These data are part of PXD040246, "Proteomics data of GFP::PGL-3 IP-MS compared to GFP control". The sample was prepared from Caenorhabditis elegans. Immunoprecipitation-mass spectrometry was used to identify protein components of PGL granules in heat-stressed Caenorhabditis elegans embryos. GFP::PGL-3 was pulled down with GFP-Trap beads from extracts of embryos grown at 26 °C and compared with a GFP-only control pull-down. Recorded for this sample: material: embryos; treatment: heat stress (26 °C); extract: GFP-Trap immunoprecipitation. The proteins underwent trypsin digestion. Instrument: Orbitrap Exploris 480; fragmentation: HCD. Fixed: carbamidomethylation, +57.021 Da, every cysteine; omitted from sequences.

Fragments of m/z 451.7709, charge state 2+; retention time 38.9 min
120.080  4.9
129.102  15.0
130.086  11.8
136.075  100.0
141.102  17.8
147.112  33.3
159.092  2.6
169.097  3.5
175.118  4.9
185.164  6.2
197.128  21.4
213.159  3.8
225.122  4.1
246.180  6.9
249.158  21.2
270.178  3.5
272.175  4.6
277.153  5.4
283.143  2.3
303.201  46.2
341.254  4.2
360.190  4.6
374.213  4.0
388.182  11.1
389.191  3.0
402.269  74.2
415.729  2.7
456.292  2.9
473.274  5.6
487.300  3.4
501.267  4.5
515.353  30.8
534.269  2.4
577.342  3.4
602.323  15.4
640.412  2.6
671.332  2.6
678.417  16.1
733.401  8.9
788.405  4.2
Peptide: [-18.0106]-ELYIVGVK
Estimated confidence: 0.75
Measured neutral mass: 901.527 Da
Matched peaks:
129.102	y1-H2O
130.086	y1-NH3
136.075	imm. Y
147.112	y1
185.164	int(IV-CO)
197.128	a2
213.159	int(IV)
225.122	b2
246.180	y2
249.158	int(LY-CO)
270.178	int(IVG)
277.153	int(LY)
303.201	y3
360.190	a3
388.182	b3
402.269	y4
473.274	a4
501.267	b4
515.353	y5
678.417	y6